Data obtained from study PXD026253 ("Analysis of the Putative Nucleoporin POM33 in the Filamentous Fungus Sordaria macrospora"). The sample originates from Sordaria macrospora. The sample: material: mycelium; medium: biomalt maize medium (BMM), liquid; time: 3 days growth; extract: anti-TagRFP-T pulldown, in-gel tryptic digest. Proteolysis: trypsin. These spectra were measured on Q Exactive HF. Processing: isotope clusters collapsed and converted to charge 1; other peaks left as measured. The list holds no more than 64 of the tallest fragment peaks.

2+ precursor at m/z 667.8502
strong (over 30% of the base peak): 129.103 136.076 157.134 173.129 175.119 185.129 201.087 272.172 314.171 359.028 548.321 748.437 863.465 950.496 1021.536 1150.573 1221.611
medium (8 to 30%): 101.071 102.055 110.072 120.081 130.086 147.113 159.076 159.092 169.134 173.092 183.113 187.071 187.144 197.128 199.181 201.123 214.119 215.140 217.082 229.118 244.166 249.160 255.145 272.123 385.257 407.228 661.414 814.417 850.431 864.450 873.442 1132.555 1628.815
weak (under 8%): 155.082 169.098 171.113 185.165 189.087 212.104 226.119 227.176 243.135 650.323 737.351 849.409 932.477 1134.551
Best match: IAEASN[Deamidated]SIYIPR
Assignment confidence: 99%
Other candidates: none
Precursor error: -1.4 ppm
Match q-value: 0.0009
Source protein: V-type proton ATPase catalytic subunit A (SMACR_07533, A0A8S8ZUJ3)
Precursor neutral mass: 1333.686 Da
Assignments: 175.12: y1+, 272.17: y2+, 385.26: y3+, 548.32: y4+, 748.44: y6+, 863.47: y7+, 950.50: y8+, 1021.54: y9+, 1150.57: y10+, 1221.61: y11+, 185.13: b2+, 314.17: b3+, 255.15: y2-NH3+, 932.48: y8-H2O+, 1132.56: y10-H2O+, 157.13: a2+, 159.08: int. AS, 173.09: int. AE-CO, 173.13: int. SI-CO, 183.11: int. SI-H2O, 201.09: int. AE, 201.12: int. SI, 272.12: int. AEA, 102.06: immonium E, 136.08: immonium Y